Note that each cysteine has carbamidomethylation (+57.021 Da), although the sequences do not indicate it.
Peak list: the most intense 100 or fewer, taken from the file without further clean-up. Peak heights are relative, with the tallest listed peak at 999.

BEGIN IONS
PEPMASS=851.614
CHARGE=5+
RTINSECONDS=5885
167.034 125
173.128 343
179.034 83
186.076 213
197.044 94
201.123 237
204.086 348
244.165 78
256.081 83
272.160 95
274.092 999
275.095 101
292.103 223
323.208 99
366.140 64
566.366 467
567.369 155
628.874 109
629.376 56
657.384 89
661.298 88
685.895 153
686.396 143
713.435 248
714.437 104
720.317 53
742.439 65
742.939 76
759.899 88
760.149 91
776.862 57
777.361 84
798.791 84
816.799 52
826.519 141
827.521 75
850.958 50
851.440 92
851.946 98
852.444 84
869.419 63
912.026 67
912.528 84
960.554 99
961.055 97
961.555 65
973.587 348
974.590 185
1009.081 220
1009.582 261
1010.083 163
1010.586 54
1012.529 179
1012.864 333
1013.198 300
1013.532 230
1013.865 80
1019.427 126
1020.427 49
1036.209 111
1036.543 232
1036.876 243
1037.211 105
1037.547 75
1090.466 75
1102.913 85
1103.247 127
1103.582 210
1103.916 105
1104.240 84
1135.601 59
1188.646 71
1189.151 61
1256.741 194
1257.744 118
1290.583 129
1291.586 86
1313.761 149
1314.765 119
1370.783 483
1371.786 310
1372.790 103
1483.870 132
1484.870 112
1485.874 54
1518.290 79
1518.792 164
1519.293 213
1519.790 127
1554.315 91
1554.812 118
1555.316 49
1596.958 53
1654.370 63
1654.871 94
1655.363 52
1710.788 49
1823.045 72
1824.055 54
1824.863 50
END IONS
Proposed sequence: TVAPSTCSKPTCPPPELLGGPSVFIFPPKPK plus O-linked sugar of composition HexNAc1Hex1NeuAc2 (+947.323 Da), site not determined [strong]
Peaks accounted for:
244.165: y2
566.366: y5
713.435: y6
826.519: y7
973.587: y8
1256.741: y11
628.874: y11(2+)
1313.761: y12
657.384: y12(2+)
1370.783: y13
685.895: y13(2+)
1483.870: y14
742.439: y14(2+)
1596.958: y15
1823.045: y17
912.026: y17(2+)
960.554: y18(2+)
1009.081: y19(2+)
1518.290: y28(2+)
1012.529: y28(3+)
1036.209: y29(3+)
201.123: b2
272.160: b3
1290.583: b12
1710.788: b16
173.128: a2
186.076: oxonium HexNAc-H2O
204.086: oxonium HexNAc
274.092: oxonium NeuAc-H2O
292.103: oxonium NeuAc
366.140: oxonium HexHexNAc
1102.913: Y0(3+)
323.208: PPK internal
661.298: PSTCSK internal
275.095: oxonium NeuAc-H2O isotope
567.369: y5 isotope
629.376: y11(2+) isotope
686.396: y13(2+) isotope
714.437: y6 isotope
742.939: y14(2+) isotope
827.521: y7 isotope
912.528: y17(2+) isotope
961.055: y18(2+) isotope
961.555: y18(2+) 2nd isotope
974.590: y8 isotope
1009.582: y19(2+) isotope
1010.083: y19(2+) 2nd isotope
1010.586: y19(2+) 3rd isotope
1012.864: y28(3+) isotope
1013.198: y28(3+) 2nd isotope
1013.532: y28(3+) 3rd isotope
1036.543: y29(3+) isotope
1036.876: y29(3+) 2nd isotope
1037.211: y29(3+) 3rd isotope
1103.247: Y0(3+) isotope
1103.582: Y0(3+) 2nd isotope
1103.916: Y0(3+) 3rd isotope
1257.744: y11 isotope
1291.586: b12 isotope
1314.765: y12 isotope
1371.786: y13 isotope
1372.790: y13 2nd isotope
1484.870: y14 isotope
1485.874: y14 2nd isotope
1518.792: y28(2+) isotope
1519.293: y28(2+) 2nd isotope
1519.790: y28(2+) 3rd isotope
1824.055: y17 isotope

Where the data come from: Source species: Homo sapiens. HEK-293T cells transfected with AIB1∆5 cDNA; anti-AIB1 immunoprecipitation, SDS elution, S-Trap Lys-C/trypsin digestion; nanoAcquity C18 150-min gradient, Orbitrap Fusion Lumos DDA with HCD. Sample conditions: strain: HEK-293T; material: cells; genotype: transient overexpression of murine AIB1 exon 5 skipped isoform (AIB1∆5); time: 24 h after transfection; treatment: pull-down with anti-AIB1 antibody; extract: AIB1 immunoprecipitate. Protease for the digest: trypsin. The mass spectrometer used was Orbitrap Fusion Lumos, with HCD as the fragmentation method.